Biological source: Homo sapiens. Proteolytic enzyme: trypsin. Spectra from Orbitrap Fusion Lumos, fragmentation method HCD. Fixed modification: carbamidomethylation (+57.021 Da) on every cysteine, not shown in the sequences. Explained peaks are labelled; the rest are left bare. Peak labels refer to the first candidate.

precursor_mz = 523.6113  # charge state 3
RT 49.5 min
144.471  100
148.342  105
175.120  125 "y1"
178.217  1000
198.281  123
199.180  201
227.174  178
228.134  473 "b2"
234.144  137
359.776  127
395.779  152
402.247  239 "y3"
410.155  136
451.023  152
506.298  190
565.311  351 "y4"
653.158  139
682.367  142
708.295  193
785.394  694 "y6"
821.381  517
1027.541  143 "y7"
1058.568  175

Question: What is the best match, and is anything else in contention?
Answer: {"VQVTNK[GG]GYYNLR": "99%"}

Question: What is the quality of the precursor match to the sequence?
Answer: That is an error of +0.9 ppm, since the calculated m/z is 523.6108.